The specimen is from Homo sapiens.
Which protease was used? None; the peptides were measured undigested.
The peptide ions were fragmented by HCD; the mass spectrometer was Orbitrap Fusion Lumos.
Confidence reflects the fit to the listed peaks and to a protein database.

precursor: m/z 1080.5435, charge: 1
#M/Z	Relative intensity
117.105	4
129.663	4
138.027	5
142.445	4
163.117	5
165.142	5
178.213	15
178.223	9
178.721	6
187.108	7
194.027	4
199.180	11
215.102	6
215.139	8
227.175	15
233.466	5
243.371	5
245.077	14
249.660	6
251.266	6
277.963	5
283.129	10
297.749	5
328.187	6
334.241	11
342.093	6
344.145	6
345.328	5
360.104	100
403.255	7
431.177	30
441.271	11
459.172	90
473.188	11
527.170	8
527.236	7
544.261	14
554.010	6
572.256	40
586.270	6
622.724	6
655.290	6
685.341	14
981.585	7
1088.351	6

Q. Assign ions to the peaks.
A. y2 +TY at 283.129; b2 +DE at 245.077; b3 +D at 360.104; b4 +V at 459.172; b5 +I at 572.256; b6 +I at 685.341; a4 at 431.177; a5 at 544.261; int. DV-CO at 187.108; int. II-CO at 199.180; int. DV at 215.102; int. LT at 215.139; int. II at 227.175; int. DVI at 328.187; int. EDV at 344.145; int. DVII at 441.271

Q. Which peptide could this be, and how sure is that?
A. DEDVIILTY
Probability: 99%
Lower-ranked matches: none

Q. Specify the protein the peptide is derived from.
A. Sulfotransferase 2A1 (SULT2A1, Q06520), residues 34 to 42.

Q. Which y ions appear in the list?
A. y2.